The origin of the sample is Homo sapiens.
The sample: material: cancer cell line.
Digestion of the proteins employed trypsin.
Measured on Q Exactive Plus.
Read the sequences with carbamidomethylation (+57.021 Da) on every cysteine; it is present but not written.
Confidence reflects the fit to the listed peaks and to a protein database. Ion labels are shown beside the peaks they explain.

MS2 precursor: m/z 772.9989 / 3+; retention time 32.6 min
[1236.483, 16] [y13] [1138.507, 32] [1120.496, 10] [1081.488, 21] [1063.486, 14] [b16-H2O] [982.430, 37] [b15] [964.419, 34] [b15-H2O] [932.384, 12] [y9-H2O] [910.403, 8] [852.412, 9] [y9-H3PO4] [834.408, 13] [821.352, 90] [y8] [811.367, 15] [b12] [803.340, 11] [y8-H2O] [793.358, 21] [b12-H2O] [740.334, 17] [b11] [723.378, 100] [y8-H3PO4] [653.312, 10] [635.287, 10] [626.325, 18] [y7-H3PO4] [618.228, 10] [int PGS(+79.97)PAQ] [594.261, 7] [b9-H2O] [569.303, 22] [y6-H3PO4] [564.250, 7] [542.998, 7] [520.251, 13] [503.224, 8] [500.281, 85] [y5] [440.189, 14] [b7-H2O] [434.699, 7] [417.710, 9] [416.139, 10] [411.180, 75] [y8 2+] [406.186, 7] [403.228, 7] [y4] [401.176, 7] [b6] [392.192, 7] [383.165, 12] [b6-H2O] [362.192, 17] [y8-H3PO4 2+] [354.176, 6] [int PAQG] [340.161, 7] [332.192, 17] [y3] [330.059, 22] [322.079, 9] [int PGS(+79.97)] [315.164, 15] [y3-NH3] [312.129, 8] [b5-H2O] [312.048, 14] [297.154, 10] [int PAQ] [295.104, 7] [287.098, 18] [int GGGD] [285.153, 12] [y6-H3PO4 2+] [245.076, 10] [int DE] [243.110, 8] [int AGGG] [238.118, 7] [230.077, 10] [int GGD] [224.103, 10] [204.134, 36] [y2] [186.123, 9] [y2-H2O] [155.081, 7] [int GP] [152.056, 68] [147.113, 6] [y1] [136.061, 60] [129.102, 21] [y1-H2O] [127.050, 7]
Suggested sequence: SAGGGAGPGGAAGGGVGGGDEPGS(+79.97)PAQGK
Estimated probability: 0.99
Modified residues: phosphorylation on S24 | Formula: C89H142N31O40P | Bonds covered: 11 of 28 | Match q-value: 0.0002 | Protein: Twist-related protein 1 (TWIST1, Q15672) | Residues: 45-73 | Observed mass: 2315.975 Da | Residues whose order the peaks leave open: S1-A6, G7-A11, G17-E21, P22-S24